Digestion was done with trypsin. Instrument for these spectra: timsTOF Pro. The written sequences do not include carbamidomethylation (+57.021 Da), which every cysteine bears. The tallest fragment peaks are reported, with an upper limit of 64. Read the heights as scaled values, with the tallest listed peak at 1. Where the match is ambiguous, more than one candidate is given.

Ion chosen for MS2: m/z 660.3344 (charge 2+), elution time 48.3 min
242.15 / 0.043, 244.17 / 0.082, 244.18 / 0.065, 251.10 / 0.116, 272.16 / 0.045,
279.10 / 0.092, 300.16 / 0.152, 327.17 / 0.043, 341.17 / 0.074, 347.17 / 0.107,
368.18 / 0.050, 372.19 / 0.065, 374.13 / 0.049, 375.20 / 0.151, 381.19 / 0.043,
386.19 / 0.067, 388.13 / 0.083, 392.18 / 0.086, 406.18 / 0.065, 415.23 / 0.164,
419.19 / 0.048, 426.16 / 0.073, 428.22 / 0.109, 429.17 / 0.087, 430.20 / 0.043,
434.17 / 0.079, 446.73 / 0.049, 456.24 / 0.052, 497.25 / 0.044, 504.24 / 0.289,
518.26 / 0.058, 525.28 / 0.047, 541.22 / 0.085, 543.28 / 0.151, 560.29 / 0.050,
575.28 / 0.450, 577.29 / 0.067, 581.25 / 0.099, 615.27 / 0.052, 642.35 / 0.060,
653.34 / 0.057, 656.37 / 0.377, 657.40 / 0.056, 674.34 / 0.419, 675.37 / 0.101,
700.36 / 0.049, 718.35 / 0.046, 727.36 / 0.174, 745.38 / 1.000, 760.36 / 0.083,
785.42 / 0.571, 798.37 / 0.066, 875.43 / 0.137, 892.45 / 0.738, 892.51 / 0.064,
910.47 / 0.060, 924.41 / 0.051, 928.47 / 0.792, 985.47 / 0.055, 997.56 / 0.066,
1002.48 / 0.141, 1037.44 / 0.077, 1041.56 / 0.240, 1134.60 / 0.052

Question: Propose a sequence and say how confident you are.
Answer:
  DALQFAVAENNK (confidence 99%)

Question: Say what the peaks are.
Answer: internal-LQ (242.15), a3 (272.16), b3 (300.16), internal-QFA (347.17), y3 (375.20), b4 (428.22), internal-AENN (429.17), y8²⁺ (446.73), y4 (504.24), b5 (575.28), y6 (674.34), y7-H2O (727.36), b7 (745.38), y8-NH3 (875.43), y8 (892.45), y9-H2O (1002.48)

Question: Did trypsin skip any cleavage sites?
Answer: The peptide contains none.

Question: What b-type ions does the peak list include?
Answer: b3, b4, b5 and b7.

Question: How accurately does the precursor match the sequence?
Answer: The calculated m/z comes out at 660.3331, for an error of +1.9 ppm.